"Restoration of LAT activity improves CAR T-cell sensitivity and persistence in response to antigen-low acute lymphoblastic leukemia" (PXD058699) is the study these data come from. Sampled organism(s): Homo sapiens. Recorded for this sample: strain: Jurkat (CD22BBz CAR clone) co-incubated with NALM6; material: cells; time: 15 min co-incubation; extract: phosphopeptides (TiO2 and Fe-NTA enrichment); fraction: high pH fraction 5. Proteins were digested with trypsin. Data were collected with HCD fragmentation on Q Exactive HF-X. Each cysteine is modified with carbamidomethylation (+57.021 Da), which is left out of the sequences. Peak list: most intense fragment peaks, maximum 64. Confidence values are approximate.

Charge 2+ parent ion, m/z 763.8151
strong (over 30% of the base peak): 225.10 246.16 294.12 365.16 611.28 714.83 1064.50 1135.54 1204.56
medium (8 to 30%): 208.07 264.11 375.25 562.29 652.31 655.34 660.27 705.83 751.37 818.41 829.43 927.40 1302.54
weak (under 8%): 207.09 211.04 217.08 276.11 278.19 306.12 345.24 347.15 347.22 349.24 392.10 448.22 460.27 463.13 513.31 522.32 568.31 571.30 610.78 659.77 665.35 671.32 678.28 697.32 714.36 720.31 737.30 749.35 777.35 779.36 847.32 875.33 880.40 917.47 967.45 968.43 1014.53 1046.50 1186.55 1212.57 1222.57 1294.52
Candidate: SHS(ph)APSEVGFSDAR
Estimated confidence: 99%
Also possible: none
Modified residues: phosphorylation on S3 | Theoretical neutral mass: 1525.6199 Da | Share of listed intensity explained: 63% | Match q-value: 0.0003
Fragment ions: 207.09 b2-18 | 217.08 internal-SE | 225.10 b2 | 246.16 y2 | 294.12 b3-98 | 365.16 b4-98 | 392.10 b3 | 448.22 y4 | 463.13 b4 | 652.31 y6 | 671.32 y13-98^2 | 678.28 b7-98 | 714.83 precursor-98^2 | 720.31 y13^2 | 751.37 y7 | 777.35 b8-98 | 875.33 b8 | 967.45 y9 | 1046.50 y10-18 | 1064.50 y10 | 1135.54 y11 | 1204.56 y12-98 | 1302.54 y12